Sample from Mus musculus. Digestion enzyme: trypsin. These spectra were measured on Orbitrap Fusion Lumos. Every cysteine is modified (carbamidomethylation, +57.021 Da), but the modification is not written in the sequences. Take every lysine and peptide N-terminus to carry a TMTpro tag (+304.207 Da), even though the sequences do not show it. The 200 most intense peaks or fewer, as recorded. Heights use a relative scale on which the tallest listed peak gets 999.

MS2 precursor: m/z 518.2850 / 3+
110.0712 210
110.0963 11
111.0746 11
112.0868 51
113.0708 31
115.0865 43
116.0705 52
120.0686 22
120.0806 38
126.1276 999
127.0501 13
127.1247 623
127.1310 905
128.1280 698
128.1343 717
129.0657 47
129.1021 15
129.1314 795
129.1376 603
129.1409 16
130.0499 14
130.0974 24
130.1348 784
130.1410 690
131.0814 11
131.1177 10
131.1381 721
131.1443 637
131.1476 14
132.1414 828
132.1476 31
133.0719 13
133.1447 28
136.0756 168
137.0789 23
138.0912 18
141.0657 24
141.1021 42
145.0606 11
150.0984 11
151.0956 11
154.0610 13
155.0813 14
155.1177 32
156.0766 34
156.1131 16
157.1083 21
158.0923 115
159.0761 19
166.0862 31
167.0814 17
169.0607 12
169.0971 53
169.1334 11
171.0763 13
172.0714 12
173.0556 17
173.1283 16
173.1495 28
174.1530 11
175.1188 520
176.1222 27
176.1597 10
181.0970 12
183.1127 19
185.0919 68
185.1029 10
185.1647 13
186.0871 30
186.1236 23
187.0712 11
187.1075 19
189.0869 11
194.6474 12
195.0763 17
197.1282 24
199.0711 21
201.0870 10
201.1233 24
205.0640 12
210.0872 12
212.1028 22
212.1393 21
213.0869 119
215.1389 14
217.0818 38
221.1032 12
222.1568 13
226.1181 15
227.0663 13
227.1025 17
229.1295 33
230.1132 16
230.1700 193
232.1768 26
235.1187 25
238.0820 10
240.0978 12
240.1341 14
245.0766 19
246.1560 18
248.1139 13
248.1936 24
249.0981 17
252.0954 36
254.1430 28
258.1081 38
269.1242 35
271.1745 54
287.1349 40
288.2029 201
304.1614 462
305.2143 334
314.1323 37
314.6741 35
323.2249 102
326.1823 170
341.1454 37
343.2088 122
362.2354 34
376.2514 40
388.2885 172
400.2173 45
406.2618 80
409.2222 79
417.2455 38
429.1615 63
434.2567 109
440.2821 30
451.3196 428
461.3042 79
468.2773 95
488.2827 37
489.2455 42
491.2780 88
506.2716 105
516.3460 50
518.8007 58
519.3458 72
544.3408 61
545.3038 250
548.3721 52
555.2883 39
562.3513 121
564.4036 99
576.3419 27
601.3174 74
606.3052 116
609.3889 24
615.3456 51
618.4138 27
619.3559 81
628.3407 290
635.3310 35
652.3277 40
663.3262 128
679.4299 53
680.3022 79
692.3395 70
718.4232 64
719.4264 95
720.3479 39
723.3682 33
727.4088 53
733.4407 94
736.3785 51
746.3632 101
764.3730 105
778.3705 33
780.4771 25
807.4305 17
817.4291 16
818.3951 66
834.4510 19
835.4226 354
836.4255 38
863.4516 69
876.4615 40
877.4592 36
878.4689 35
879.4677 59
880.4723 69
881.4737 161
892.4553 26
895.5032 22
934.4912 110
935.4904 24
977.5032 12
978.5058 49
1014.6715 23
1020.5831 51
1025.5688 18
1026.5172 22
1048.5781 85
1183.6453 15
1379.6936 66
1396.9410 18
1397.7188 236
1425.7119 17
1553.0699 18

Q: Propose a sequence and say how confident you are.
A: RDGSDVIYPAR [99%]

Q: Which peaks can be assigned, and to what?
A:
y1 175.1188
y2 246.1560
y3 343.2088
y4 506.2716
y5 619.3559
y6 718.4232
y9 977.5032
b2 576.3419
b5 835.4226
b6 934.4912
y1-H2O 157.1083
y1-NH3 158.0923
y2-NH3 229.1295
y3-NH3 326.1823
y4-NH3 489.2455
b5-NH3 818.3951
a5 807.4305
imm R-NH3 112.0868
imm Y 136.0756
intact tag 305.2143
reporter 126.1276
reporter 127.1247
reporter 127.1310
reporter 128.1280
reporter 128.1343
reporter 129.1314
reporter 129.1376
reporter 129.1409
reporter 130.1348
reporter 130.1410
reporter 131.1381
reporter 131.1443
reporter 131.1476
reporter 132.1414
reporter 132.1476
reporter 133.1447
imm Y iso1 137.0789
y1 iso1 176.1222
b5 iso1 836.4255
b6 iso1 935.4904

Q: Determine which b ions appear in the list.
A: b2, b5 and b6.

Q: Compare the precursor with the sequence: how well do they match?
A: By calculation the m/z is 518.2849, which means an error of +0.1 ppm.